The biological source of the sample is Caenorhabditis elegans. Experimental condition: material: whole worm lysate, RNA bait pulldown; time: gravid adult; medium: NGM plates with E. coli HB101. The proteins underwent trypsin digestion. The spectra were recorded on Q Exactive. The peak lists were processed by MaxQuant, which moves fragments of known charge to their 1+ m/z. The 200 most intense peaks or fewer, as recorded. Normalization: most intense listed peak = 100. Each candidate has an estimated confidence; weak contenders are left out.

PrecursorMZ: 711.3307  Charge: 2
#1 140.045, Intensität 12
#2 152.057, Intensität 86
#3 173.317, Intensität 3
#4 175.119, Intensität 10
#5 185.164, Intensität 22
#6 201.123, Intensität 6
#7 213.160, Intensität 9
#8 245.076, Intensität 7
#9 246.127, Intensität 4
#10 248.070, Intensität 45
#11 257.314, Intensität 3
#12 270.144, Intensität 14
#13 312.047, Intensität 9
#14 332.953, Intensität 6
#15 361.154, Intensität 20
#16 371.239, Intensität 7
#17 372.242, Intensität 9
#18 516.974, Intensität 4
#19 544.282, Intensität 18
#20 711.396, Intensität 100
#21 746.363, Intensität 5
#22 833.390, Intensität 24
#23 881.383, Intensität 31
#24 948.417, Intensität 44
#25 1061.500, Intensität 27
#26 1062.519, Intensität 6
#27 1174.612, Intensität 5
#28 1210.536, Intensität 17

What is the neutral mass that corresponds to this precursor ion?
Mass (neutral) 1420.647 Da, computed as (m/z − 1.00728) × 2.

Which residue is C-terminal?
Arginine, i.e. R.

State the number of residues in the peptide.
Number of residues: 13.

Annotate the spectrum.
y1	175.119
b2	248.070
b3	361.154
y5	544.282
y7	746.363
y8	833.390
y9	948.417
y10	1061.500

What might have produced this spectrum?
SC(cam)ILN(deam)SAMPANSR
Match probability: 99%

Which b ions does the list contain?
b2 and b3.